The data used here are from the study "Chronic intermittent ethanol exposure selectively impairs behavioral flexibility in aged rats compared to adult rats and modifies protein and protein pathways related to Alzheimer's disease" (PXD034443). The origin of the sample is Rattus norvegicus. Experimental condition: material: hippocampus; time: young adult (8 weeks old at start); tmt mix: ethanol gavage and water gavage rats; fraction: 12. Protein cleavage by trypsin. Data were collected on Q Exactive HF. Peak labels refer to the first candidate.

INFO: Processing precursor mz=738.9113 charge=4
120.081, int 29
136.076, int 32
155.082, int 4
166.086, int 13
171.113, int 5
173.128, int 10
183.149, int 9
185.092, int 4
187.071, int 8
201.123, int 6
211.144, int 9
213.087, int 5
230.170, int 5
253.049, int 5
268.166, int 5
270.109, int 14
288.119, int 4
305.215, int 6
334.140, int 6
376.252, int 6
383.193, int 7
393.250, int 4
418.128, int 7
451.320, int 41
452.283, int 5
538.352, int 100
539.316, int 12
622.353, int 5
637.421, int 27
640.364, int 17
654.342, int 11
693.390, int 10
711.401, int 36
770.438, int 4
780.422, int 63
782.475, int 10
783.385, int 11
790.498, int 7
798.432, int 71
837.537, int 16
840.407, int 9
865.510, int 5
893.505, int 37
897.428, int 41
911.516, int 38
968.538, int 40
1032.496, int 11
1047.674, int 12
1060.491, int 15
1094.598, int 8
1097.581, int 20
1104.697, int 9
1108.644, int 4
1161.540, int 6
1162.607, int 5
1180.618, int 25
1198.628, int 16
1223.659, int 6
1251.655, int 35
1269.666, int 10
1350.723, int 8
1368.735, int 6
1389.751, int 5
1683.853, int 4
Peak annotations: y1 451.320; y2 538.352; y3 637.421; y5 837.537; y7 1047.674; y8 1104.697; b1 376.252; b2 539.316; b3 640.364; b4 711.401; b5 798.432; b6 911.516; b7 968.538; b8 1097.581; b9 1198.628; b10 1269.666; b11 1368.735; b3-H2O 622.353; b4-H2O 693.390; b5-H2O 780.422; b6-H2O 893.505; b9-H2O 1180.618; b10-H2O 1251.655; b11-H2O 1350.723; b14-H2O 1683.853; a5 770.438; internal GP 155.082; internal LG 171.113; internal SL-CO 173.128; internal PL-CO 183.149; internal GE 187.071; internal SL 201.123; internal PL 211.144; internal GPL 268.166; internal GET-H2O 270.109; internal GET 288.119; internal AFD 334.140; imm. F 120.081; imm. Y 136.076; whole tag 305.215
Proposed peptides:
1) (tmtpro)-AYTASLGETAVAFDFGPLVTVSK(tmtpro) 99%
Modifications: a TMTpro tag on the N-terminus and a TMTpro tag on K23
Chemical formula: C124[13C]14H216N26[15N]4O40
Calculated monoisotopic mass: 2951.6141 Da
Matched intensity: 80%
Cleavages seen: 17 of 22
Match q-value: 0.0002
Order not shown by the fragments: A12-F15, P17-L18, V19-T20